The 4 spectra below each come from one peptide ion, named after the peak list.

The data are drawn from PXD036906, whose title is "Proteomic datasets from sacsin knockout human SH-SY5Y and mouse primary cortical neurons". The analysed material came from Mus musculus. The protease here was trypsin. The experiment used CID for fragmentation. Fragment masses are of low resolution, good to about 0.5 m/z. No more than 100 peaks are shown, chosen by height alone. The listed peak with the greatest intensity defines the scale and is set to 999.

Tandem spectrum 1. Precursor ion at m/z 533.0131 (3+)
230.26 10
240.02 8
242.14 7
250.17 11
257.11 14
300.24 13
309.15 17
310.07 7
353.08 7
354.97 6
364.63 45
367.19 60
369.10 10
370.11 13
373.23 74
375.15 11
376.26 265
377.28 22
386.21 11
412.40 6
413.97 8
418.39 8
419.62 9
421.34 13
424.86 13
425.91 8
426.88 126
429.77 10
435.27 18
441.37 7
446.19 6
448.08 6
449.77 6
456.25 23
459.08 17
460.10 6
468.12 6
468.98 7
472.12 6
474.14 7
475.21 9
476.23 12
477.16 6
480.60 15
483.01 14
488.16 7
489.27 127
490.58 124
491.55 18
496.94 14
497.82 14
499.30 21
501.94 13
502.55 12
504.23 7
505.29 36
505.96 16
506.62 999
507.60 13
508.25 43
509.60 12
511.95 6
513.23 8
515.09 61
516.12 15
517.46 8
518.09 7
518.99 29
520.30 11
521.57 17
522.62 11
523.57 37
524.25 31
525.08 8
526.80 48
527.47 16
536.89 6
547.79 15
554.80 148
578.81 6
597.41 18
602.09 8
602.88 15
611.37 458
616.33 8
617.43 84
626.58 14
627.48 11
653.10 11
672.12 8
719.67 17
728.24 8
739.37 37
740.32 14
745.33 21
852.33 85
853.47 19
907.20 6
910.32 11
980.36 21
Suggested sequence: (tmt)-IIPWIQQLK(tmt)
Estimated probability: 0.99
Also possible: none close
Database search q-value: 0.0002
Interpreted peaks: 376.26 is y1; 489.27 is y2; 617.43 is y3; 745.33 is y4; 373.23 is y4++; 456.25 is b2; 739.37 is b4; 852.33 is b5; 426.88 is b5++; 980.36 is b6; 490.58 is b6++; 554.80 is b7++; 611.37 is b8++; 377.28 is y1 isotope; 740.32 is b4 isotope; 853.47 is b5 isotope

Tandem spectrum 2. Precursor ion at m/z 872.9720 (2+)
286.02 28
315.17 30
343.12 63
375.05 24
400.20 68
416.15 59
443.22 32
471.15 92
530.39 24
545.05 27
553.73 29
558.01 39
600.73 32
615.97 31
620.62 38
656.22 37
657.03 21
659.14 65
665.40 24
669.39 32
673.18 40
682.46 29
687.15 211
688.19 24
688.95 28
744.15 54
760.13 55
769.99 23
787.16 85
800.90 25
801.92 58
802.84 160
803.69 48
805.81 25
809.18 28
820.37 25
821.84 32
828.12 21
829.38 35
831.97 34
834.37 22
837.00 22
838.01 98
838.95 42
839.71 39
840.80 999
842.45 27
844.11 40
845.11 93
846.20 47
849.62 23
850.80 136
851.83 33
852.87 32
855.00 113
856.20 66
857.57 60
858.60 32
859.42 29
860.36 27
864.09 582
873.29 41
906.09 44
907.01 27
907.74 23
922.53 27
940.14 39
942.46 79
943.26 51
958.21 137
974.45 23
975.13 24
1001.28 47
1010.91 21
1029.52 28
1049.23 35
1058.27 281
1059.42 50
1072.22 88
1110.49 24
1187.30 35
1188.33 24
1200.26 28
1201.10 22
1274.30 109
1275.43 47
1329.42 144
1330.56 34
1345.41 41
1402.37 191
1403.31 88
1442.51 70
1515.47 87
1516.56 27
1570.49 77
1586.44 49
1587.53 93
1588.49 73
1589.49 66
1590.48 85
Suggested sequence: (tmt)-LGASEGTINQEIQR
Estimated probability: 0.99
Also possible: none close
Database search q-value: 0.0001
Interpreted peaks: 416.15 is y3; 545.05 is y4; 787.16 is y6; 1001.28 is y8; 1058.27 is y9; 1187.30 is y10; 1274.30 is y11; 1345.41 is y12; 1402.37 is y13; 343.12 is b1; 400.20 is b2; 471.15 is b3; 558.01 is b4; 687.15 is b5; 744.15 is b6; 845.11 is b7; 958.21 is b8; 1072.22 is b9; 1200.26 is b10; 1329.42 is b11; 1442.51 is b12; 1570.49 is b13; 659.14 is a5; 864.09 is parent-H2O++; 688.19 is b5 isotope; 846.20 is b7 isotope; 1059.42 is y9 isotope; 1188.33 is y10 isotope; 1201.10 is b10 isotope; 1275.43 is y11 isotope; 1330.56 is b11 isotope; 1403.31 is y13 isotope

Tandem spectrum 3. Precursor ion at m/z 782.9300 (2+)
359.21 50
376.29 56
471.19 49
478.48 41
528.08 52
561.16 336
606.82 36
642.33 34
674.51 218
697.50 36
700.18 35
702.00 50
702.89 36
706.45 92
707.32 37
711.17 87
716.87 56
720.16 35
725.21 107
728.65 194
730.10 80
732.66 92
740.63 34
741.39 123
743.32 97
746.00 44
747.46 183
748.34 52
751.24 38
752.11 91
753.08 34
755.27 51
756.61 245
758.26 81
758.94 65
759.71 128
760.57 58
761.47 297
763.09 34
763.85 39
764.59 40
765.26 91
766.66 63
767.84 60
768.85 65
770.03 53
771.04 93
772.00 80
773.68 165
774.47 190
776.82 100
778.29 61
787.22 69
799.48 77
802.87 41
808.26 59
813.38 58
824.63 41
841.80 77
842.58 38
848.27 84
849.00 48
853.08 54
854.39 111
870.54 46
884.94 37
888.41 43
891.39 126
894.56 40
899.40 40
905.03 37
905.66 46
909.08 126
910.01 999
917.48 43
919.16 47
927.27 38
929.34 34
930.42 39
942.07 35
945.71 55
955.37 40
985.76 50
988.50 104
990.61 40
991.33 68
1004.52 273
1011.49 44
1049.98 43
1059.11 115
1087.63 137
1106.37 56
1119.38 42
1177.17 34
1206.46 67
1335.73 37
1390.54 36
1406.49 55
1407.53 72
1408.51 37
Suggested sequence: (tmt)-ESDIITAFAVNR
Estimated probability: 0.99
Also possible: none close
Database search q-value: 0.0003
Interpreted peaks: 778.29 is y7; 891.39 is y8; 1004.52 is y9; 359.21 is b1; 561.16 is b3; 674.51 is b4; 787.22 is b5; 888.41 is b6; 1106.37 is b8; 1390.54 is b11; 870.54 is b6-H2O; 773.68 is parent-H2O++

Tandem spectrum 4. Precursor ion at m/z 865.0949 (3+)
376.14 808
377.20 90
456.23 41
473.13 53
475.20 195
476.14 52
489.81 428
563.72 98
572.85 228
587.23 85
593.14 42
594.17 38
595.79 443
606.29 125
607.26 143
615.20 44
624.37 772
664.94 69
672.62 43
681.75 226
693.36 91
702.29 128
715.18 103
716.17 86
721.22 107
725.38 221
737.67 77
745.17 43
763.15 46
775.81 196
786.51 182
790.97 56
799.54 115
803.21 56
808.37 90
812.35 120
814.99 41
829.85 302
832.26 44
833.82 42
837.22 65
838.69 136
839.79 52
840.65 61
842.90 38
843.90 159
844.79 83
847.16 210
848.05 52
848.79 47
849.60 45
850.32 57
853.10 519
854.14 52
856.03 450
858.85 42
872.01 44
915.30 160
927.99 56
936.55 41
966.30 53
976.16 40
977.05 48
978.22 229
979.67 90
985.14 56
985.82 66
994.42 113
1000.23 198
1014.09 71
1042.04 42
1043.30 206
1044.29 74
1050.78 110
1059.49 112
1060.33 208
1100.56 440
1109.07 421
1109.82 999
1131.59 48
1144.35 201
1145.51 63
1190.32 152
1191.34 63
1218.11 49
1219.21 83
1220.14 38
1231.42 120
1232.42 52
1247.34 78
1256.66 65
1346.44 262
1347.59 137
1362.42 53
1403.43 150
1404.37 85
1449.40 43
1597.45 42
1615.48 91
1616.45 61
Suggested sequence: (tmt)-LLMQAEQTSDGPDPC(cam)DMVK(tmt)
Estimated probability: 0.99
Also possible: none close
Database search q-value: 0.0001
Interpreted peaks: 376.14 is y1; 475.20 is y2; 606.29 is y3; 721.22 is y4; 978.22 is y6; 489.81 is y6++; 1190.32 is y8; 595.79 is y8++; 1247.34 is y9; 624.37 is y9++; 1362.42 is y10; 681.75 is y10++; 1449.40 is y11; 725.38 is y11++; 775.81 is y12++; 456.23 is b2; 587.23 is b3; 715.18 is b4; 915.30 is b6; 1043.30 is b7; 1144.35 is b8; 572.85 is b8++; 1231.42 is b9; 1346.44 is b10; 1403.43 is b11; 702.29 is b11++; 1615.48 is b13; 808.37 is b13++; 994.42 is b16++; 1109.82 is b18++; 607.26 is b9-H2O++; 693.36 is b11-H2O++; 1050.78 is b17-H2O++; 1100.56 is b18-H2O++; 1060.33 is y17-H2O++ or b17++; 377.20 is y1 isotope; 476.14 is y2 isotope; 1044.29 is b7 isotope; 1145.51 is b8 isotope; 1191.34 is y8 isotope; 1232.42 is b9 isotope; 1347.59 is b10 isotope; 1404.37 is b11 isotope; 1616.45 is b13 isotope